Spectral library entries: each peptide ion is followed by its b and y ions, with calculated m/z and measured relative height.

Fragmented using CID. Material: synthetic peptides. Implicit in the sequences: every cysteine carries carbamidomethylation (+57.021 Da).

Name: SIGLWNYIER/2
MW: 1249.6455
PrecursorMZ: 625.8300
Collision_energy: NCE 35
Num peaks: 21
175.119 1 y1
201.123 9 b2
258.145 16 b3
304.162 7 y2
371.229 15 b4
417.246 11 y3
440.719 11 y6²⁺
497.261 2 y7²⁺
525.772 21 y8²⁺
557.308 11 b5
580.309 20 y4
582.314 4 y9²⁺
671.351 4 b6
694.352 42 y5
834.414 3 b7
880.431 100 y6
947.499 2 b8
993.515 9 y7
1050.537 75 y8
1076.541 3 b9
1163.621 1 y9

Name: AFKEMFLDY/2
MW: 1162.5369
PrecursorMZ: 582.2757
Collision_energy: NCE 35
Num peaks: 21
182.081 25 y1
219.113 11 b2
238.629 1 b4²⁺
297.108 73 y2
304.149 1 b5²⁺
347.208 6 b3
410.192 24 y3
434.225 3 b7²⁺
473.223 1 y7²⁺
476.250 8 b4
491.739 39 b8²⁺
546.757 5 y8²⁺
557.261 78 y4
607.291 77 b5
688.301 7 y5
754.359 47 b6
817.344 17 y6
867.443 100 b7
945.439 51 y7
982.470 77 b8
1092.507 1 y8

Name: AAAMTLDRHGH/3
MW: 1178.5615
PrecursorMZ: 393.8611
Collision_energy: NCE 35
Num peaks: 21
143.081 10 b2
156.077 6 y1
213.098 1 y2
214.119 3 b3
253.633 1 y4²⁺
311.146 4 y5²⁺
345.159 3 b4
350.157 2 y3
367.688 5 y6²⁺
415.713 1 b8²⁺
418.212 18 y7²⁺
446.207 1 b5
483.732 28 y8²⁺
506.258 1 y4
519.251 100 y9²⁺
554.769 14 y10²⁺
559.291 1 b6
621.285 1 y5
674.318 1 b7
734.369 1 y6
835.417 1 y7

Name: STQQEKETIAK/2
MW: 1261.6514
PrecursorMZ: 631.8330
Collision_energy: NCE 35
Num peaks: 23
218.150 43 y2
281.166 4 y5²⁺
317.146 12 b3
331.234 24 y3
345.213 7 y6²⁺
416.196 9 b7²⁺
432.282 62 y4
445.204 31 b4
523.262 23 b9²⁺
537.793 32 y9²⁺
558.780 44 b10²⁺
561.324 50 y5
574.247 52 b5
588.317 100 y10²⁺
689.419 63 y6
702.342 7 b6
818.462 81 y7
831.384 48 b7
932.432 32 b8
946.520 61 y8
1045.516 22 b9
1074.579 17 y9
1116.553 52 b10

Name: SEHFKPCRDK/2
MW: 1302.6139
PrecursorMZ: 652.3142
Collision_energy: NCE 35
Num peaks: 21
217.082 1 b2
262.140 1 y2
315.156 1 b5²⁺
354.141 33 b3
418.241 4 y3
475.747 2 y7²⁺
501.209 42 b4
521.748 8 b8²⁺
544.277 80 y8²⁺
578.271 5 y4
579.261 86 b9²⁺
608.798 12 y9²⁺
629.304 48 b5
675.324 100 y5
726.357 1 b6
803.419 42 y6
886.388 2 b7
950.488 31 y7
1042.489 2 b8
1087.547 1 y8
1157.516 7 b9

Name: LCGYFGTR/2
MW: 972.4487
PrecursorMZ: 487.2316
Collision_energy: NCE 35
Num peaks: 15
175.119 1 y1
274.122 31 b2
276.167 1 y2
322.164 1 y5²⁺
331.143 4 b3
333.188 7 y3
430.690 25 y7²⁺
480.257 13 y4
494.207 1 b4
641.275 3 b5
643.320 6 y5
698.297 1 b6
700.341 100 y6
799.344 1 b7
860.372 8 y7

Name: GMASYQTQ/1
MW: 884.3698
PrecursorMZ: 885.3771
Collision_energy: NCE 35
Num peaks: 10
248.124 1 y2
347.138 4 b4
376.183 24 y3
510.202 9 b5
539.246 18 y4
626.278 17 y5
638.260 48 b6
697.315 29 y6
739.308 100 b7
828.356 1 y7

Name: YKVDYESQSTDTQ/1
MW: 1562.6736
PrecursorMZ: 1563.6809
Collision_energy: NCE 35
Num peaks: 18
464.199 1 y4
506.261 1 b4
551.231 1 y5
669.324 3 b5
679.289 1 y6
766.321 5 y7
798.367 17 b6
885.399 9 b7
895.364 2 y8
1013.457 33 b8
1058.427 8 y9
1100.490 18 b9
1173.454 2 y10
1201.537 19 b10
1272.523 2 y11
1316.564 100 b11
1400.618 6 y12
1417.612 54 b12

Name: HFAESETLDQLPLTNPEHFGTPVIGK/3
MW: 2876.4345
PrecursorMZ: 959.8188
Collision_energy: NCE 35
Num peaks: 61
285.135 12 b2
317.218 6 y3
351.148 1 b6²⁺
356.172 5 b3
401.672 2 b7²⁺
409.742 1 y8²⁺
416.287 3 y4
458.214 4 b8²⁺
478.272 9 y9²⁺
485.214 12 b4
513.340 23 y5
515.727 3 b9²⁺
542.793 1 y10²⁺
572.246 3 b5
579.757 2 b10²⁺
591.319 17 y11²⁺
614.387 5 y6
636.299 6 b11²⁺
648.341 61 y12²⁺
671.409 14 y7
698.865 10 y13²⁺
701.289 15 b6
741.367 1 b13²⁺
802.337 8 b7
803.933 99 y15²⁺
818.477 21 y8
848.912 2 b15²⁺
860.475 15 y16²⁺
897.439 17 b16²⁺
915.421 33 b8
924.504 15 y17²⁺
982.018 18 y18²⁺
1030.448 33 b9
1030.490 33 b18²⁺
1038.560 15 y19²⁺
1084.579 4 y10
1089.084 29 y20²⁺
1104.024 12 b19²⁺
1153.605 11 y21²⁺
1158.506 31 b10
1181.631 49 y11
1183.058 25 b21²⁺
1197.121 11 y22²⁺
1231.585 8 b22²⁺
1271.590 67 b11
1281.119 10 b23²⁺
1295.674 60 y12
1297.161 100 y24²⁺
1366.172 3 b25²⁺
1368.643 1 b12
1370.695 41 y25²⁺
1396.722 8 y13
1481.727 6 b13
1509.806 2 y14
1582.775 4 b14
1606.859 37 y15
1696.818 7 b15
1719.943 3 y16
1848.001 2 y17
1922.913 5 b17
1963.028 2 y18

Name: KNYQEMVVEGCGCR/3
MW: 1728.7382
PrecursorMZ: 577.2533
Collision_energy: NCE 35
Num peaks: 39
168.078 1 y2²⁺
175.119 8 y1
243.145 1 b2
276.604 5 y4²⁺
305.115 5 y5²⁺
332.158 1 b5²⁺
335.150 6 y2
369.637 13 y6²⁺
392.171 24 y3
397.679 5 b6²⁺
406.208 6 b3
419.171 30 y7²⁺
447.213 25 b7²⁺
468.705 8 y8²⁺
496.747 49 b8²⁺
534.225 20 y9²⁺
534.267 20 b4
552.202 25 y4
561.268 100 b9²⁺
589.779 21 b10²⁺
598.746 8 y10²⁺
609.223 74 y5
662.776 13 y11²⁺
663.310 10 b5
669.794 30 b11²⁺
698.305 18 b12²⁺
738.266 42 y6
744.307 11 y12²⁺
778.321 19 b13²⁺
794.350 12 b6
801.329 41 y13²⁺
837.334 19 y7
893.419 28 b7
936.403 3 y8
992.487 10 b8
1067.443 1 y9
1121.530 3 b9
1178.551 1 b10
1196.486 1 y10

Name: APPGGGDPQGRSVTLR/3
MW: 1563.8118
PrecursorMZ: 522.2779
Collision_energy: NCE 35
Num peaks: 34
169.097 5 b2
175.119 1 y1
195.129 1 y3²⁺
266.150 1 b3
288.179 1 y5²⁺
288.203 1 y2
323.171 1 b4
366.230 1 y6²⁺
380.193 1 b5
389.251 1 y3
437.214 1 b6
488.319 1 y4
495.741 1 b11²⁺
507.296 25 y9²⁺
539.257 1 b12²⁺
552.241 7 b7
564.810 1 y10²⁺
575.351 1 y5
588.791 1 b13²⁺
593.320 1 y11²⁺
621.831 2 y12²⁺
639.315 1 b14²⁺
649.294 1 b8
650.342 9 y13²⁺
695.857 1 b15²⁺
698.868 100 y14²⁺
731.452 1 y6
747.395 1 y15²⁺
777.353 1 b9
788.474 1 y7
834.374 1 b10
916.532 1 y8
990.475 1 b11
1013.585 1 y9